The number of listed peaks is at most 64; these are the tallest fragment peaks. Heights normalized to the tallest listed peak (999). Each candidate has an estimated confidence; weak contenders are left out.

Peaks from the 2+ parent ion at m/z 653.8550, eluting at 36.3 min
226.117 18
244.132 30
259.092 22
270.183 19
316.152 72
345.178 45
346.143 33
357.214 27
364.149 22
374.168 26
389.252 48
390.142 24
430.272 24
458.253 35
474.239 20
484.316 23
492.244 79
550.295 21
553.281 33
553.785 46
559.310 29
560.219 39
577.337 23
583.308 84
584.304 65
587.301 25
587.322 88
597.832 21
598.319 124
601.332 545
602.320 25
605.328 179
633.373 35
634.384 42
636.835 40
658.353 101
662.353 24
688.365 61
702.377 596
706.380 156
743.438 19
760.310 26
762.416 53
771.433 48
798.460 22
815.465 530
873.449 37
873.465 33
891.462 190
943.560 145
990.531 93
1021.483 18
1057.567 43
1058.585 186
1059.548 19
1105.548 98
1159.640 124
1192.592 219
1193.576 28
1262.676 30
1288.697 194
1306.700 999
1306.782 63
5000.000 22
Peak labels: 601.332 y5; 702.377 y6; 815.465 y7; 943.560 y8; 1058.585 y9; 1159.640 y10; 364.149 b3; 492.244 b4; 605.328 b5; 706.380 b6; 374.168 y3-NH3; 584.304 y5-NH3; 346.143 b3-H2O; 474.239 b4-H2O; 587.322 b5-H2O; 688.365 b6-H2O; 345.178 b6-NH3++; 577.337 a5; 1306.700 precursor; 244.132 internal DK; 357.214 internal DKL
Peptide candidates: {"FTDKLTPLTDR": 0.99}
Elemental formula: C58H95N15O19 | Monoisotopic mass: 1305.6929 Da | Bonds covered: 6 of 10 | Precursor neutral mass: 1305.695 Da | Stretches of unproven order: P7-R11

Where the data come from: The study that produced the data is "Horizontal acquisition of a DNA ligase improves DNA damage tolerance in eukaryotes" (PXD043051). The analysed material came from Adineta vaga. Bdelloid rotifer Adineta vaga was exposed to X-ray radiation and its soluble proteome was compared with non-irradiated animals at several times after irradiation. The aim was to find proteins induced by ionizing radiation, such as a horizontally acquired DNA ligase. Recorded for this sample: material: whole animal soluble protein extract. The protease here was trypsin. The spectra were recorded on timsTOF Pro.